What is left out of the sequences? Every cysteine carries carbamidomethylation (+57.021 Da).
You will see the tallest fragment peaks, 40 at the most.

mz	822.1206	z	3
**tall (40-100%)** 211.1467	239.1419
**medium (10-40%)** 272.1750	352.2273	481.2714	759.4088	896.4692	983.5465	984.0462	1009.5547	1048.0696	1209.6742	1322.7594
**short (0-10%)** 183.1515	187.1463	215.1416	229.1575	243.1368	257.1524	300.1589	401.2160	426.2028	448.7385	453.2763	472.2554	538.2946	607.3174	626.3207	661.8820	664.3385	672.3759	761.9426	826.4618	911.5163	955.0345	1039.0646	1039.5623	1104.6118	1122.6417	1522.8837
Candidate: (ac)-TLLEGSGLESIISIIHSSLAEPR
Confidence in the match: 0.99
Competing matches: none
Elemental formula: C108H182N28O37; Calculated mass: 2463.3221 Da; Error: +7.3 ppm; Bonds covered: 17 of 22; Source protein: Fatty acid synthase (FASN, P49327); Location: 2483-2505; Observed mass: 2463.340 Da; Residues the ladder does not order: T1-L2, G7-L8, S10-I11, S18-L19, P22-R23
Peak assignments:
- int. LE-CO, 215.1416
- a2, 229.1575
- b2-H2O, 239.1419
- int. LE, 243.1368
- b2, 257.1524
- y2, 272.1750
- int. LEG, 300.1589
- b3-H2O, 352.2273
- y3, 401.2160
- y8++, 448.7385
- y4, 472.2554
- b4-H2O, 481.2714
- b5-H2O, 538.2946
- y12++, 661.8820
- y6, 672.3759
- y7, 759.4088
- y14++, 761.9426
- y15++, 826.4618
- y8, 896.4692
- y17++, 911.5163
- y18++, 955.0345
- y19++, 983.5465
- y19++ isotope, 984.0462
- y9, 1009.5547
- y20-H2O++, 1039.0646
- y20-NH3++, 1039.5623
- y20++, 1048.0696
- y21++, 1104.6118
- y10, 1122.6417
- y11, 1209.6742
- y12, 1322.7594
- y14, 1522.8837

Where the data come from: In terms of species, the sample is from Homo sapiens. Protease: trypsin. How were the ions fragmented? By HCD.